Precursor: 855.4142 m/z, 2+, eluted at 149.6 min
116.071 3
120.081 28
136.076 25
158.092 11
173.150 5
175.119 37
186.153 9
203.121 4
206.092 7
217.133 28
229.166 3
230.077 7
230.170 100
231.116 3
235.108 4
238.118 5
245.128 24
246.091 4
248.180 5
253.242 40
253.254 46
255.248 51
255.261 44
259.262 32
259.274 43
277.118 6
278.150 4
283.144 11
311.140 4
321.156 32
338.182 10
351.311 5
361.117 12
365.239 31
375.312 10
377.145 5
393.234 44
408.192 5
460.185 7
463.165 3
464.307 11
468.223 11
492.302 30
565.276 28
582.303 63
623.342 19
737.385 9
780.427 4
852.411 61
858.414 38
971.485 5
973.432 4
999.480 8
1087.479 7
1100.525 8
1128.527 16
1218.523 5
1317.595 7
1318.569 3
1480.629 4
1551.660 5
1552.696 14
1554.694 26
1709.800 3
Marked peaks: 175.119: y1 | 338.182: y2 | 582.303: y4 | 858.414: y6 | 973.432: y7 | 1087.479: y8 | 1218.523: y9 | 1317.595: y10 | 393.234: b1 | 492.302: b2 | 623.342: b3 | 737.385: b4 | 852.411: b5 | 999.480: b6 | 1128.527: b7 | 158.092: y1-NH3 | 321.156: y2-NH3 | 468.223: y3-NH3 | 565.276: y4-NH3 | 365.239: a1 | 464.307: a2 | 971.485: a6 | 1100.525: a7 | 203.121: internal VM-CO | 217.133: internal PF-CO | 230.077: internal ND | 231.116: internal VM | 245.128: internal PF | 246.091: internal MN | 277.118: internal FE | 283.144: internal FY-CO | 311.140: internal FY | 361.117: internal MND | 377.145: internal NDF | 408.192: internal PFY | 460.185: internal VMND | 120.081: immonium F | 136.076: immonium Y | 230.170: tag ion
Best candidate: [+229.1629]-YVMNDFEPFYR [0.99]
Mods: a TMT 6/10/11-plex tag on the N-terminus
Calculated monoisotopic mass: 1708.8122 Da
Precursor error: +1.0 ppm
Intensity explained: 67%
Residues the ladder does not order: P8-F9

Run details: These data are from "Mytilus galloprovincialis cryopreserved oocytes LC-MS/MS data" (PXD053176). Origin (species): Mytilus galloprovincialis. Protease used: trypsin. These spectra were measured on LTQ Orbitrap Elite.